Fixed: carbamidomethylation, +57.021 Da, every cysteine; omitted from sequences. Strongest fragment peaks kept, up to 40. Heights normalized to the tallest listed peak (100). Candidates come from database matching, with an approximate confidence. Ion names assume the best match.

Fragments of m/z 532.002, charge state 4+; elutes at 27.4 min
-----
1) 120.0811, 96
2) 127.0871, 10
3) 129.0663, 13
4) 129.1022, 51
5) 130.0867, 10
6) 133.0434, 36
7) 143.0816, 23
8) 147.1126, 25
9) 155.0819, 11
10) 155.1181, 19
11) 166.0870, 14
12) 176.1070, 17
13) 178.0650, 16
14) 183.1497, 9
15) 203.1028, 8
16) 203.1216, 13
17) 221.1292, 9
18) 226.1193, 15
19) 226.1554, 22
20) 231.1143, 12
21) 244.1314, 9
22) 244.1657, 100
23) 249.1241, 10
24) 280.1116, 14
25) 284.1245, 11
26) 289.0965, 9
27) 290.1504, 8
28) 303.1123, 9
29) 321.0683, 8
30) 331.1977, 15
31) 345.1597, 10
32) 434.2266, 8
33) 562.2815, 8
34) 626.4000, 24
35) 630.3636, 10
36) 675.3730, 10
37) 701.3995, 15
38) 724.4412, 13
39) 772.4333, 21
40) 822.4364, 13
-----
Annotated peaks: 244.17 y2, 120.08 immonium F, 129.10 y1-H2O, 133.04 immonium C(cam), 147.11 y1, 143.08 b2, 226.16 y2-H2O, 772.43 y7, 701.40 y6, 231.11 int. FT-H2O, 249.12 int. FT, 630.36 y5, 130.09 y1-NH3, 345.16 int. ACL, 303.11 int. AAC, 289.10 int. CQ, 221.13 int. FT-CO, 290.15 b3, 321.07 int. CC
Hits:
1. AAFTECCQAADKAACLLPK | probable, 90%
Modified residues: only the fixed ones
Theoretical neutral mass: 2123.9802 Da
Cleavages seen: 7 of 18
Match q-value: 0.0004
Taxon: Homo sapiens

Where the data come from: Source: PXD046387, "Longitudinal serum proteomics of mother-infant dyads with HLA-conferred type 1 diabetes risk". Sample species: Homo sapiens. Recorded for this sample: material: serum; clinical group: HLA-conferred type 1 diabetes risk; time: time of delivery. enzyme=trypsin. Instrument = Q Exactive HF; fragmentation = HCD.